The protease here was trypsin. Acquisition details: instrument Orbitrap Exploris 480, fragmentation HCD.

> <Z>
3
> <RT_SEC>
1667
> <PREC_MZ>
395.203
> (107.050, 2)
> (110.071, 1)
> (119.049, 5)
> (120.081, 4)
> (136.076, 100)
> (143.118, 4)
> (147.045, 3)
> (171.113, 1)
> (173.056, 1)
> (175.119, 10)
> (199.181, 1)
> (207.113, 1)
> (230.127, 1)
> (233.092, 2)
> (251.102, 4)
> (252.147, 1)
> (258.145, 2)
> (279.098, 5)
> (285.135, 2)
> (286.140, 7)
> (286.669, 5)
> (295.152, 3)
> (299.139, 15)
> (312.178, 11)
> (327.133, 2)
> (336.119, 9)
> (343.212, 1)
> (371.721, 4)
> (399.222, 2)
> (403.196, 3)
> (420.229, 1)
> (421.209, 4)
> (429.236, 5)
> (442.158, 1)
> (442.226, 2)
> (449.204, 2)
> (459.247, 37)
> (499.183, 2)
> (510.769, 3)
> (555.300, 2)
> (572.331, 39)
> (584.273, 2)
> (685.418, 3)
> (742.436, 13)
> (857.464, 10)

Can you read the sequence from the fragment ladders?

The precursor m/z of 395.203 at charge 3+ translates to a neutral mass of 1182.587 Da.

From the C-terminus, the y series, with water plus one proton (19.018) as its origin:
y1 175.119: +156.101 = R
y2 312.178: +137.059 = H
y3 459.247: +147.069 = F
y4 572.331: +113.084 = L/I
y5 685.418: +113.087 = L/I
y6 742.436: +57.018 = G
y7 857.464: +115.028 = D
From the last y ion to the intact peptide (MH+): 326.13 = maybe Y + Y

The b ions, taken from the N-terminus, build up from a proton (1.007):
b2 327.133: +326.126 = maybe Y + Y
b3 442.158: +115.025 = D
b4 499.183: +57.025 = G

Together the steps give [326.126 Da]DGLLFHR, with each open stretch written as its mass. L = Leu or Ile.

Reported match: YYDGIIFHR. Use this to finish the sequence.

326.126 = YY (calculated 326.127)
The whole peptide comes to 1182.582 Da, against 1182.587 measured.

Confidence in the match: firm, 99%
Annotated peaks: 110.07 imm H; 120.08 imm F; 136.08 imm Y; 143.12 int GI-CO; 171.11 int GI; 173.06 int DG; 175.12 y1; 230.13 y3++; 251.10 int YD-CO; 279.10 int YD; 285.14 int FH; 286.14 int DGI; 286.67 y4++; 295.15 y2-NH3; 299.14 a2; 312.18 y2; 327.13 b2; 336.12 int YDG; 343.21 y5++; 371.72 y6++; 399.22 int DGII; 420.23 y7-H2O++; 429.24 y7++; 442.16 b3; 449.20 int YDGI; 459.25 y3; 499.18 b4; 510.77 y8++; 555.30 y4-NH3; 572.33 y4; 685.42 y5; 742.44 y6; 857.46 y7